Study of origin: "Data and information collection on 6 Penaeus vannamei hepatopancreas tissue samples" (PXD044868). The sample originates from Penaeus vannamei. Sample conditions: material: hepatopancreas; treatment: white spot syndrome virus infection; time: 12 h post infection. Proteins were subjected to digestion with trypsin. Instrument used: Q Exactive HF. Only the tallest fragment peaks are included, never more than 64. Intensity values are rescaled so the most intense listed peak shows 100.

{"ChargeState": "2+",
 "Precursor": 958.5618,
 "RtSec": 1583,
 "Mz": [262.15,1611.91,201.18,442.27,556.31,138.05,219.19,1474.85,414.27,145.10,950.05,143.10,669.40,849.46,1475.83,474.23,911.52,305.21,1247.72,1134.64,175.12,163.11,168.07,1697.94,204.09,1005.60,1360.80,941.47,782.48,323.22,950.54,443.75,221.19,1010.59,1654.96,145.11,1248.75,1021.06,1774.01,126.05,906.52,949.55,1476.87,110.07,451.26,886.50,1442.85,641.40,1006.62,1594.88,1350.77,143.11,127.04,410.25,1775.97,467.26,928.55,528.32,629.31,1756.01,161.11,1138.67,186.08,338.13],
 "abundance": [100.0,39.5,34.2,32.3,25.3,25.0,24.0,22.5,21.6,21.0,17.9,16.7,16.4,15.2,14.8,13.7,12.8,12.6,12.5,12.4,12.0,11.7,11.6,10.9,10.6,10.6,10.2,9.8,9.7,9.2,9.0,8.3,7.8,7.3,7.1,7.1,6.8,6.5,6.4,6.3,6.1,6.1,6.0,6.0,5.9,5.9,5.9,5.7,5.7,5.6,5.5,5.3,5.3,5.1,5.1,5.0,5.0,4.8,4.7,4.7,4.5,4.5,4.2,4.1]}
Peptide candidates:
1) [iTRAQ8plex]-HNLIEVK[iTRAQ8plex]PDSR	very strong, 99%
Error: -0.5 ppm
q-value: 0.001
Observed mass: 1915.109 Da
Residues the ladder does not order: P8-D9
Peak assignments: 110.07 [immonium H], 175.12 [y1], 262.15 [y2], 414.27 [a1], 442.27 [b1], 474.23 [y4], 528.32 [a2], 556.31 [b2], 641.40 [a3], 669.40 [b3], 782.48 [b4], 906.52 [y5], 911.52 [b5], 949.55 [precursor-H2O^2], 950.05 [precursor-NH3^2], 1005.60 [y6], 1010.59 [b6], 1134.64 [y7], 1247.72 [y8], 1360.80 [y9], 1474.85 [y10], 1654.96 [b9]